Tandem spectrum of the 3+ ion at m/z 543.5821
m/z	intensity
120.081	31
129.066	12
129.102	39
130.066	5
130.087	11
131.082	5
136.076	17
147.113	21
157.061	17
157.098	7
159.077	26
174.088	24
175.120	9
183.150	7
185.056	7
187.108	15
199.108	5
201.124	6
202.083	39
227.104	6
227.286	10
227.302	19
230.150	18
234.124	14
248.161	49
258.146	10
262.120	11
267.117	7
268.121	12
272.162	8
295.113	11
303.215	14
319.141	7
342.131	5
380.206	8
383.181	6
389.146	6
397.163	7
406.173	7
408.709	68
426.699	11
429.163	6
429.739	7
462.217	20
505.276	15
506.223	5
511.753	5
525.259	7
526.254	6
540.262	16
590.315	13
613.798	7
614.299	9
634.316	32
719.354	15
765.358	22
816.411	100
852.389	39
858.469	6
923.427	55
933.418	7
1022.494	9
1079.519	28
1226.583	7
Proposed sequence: NSSNFGVASMESDRK
Chance of being right: 99%
Theoretical neutral mass: 1627.7260 Da
Error: -1.0 ppm
Share of listed intensity explained: 47%
Bonds covered: 11 of 14
Neutral mass: 1627.724 Da
Residues the ladder does not order: N1-S2, S3-N4, S12-D13
Fragment matches:
ion	m/z
y8	923.427
y1-H2O	129.102
y7	852.389
b2	202.083
y5	634.316
imm(F)	120.081
y10	1079.519
a2	174.088
y6	765.358
y1	147.113
y8²⁺	462.217
y10²⁺	540.262
y4	505.276
y2	303.215
y1-NH3	130.087
y7²⁺	426.699
internal VAS	258.146
y9	1022.494
y11²⁺ iso1	614.299
y11	1226.583
internal NFG	319.141
y11²⁺	613.798
b2-NH3	185.056
internal SNFG	406.173
y6²⁺	383.181
y9²⁺	511.753

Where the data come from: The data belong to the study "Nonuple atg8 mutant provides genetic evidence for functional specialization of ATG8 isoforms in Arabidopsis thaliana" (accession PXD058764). Sample from Arabidopsis thaliana. Experimental condition: strain: Col-0; material: seedlings, 7-day-old; extract: streptavidin pull-down of biotinylated proteins, on-bead trypsin digest. Digestion: trypsin. Spectra were acquired by HCD fragmentation; the instrument was Orbitrap Exploris 480.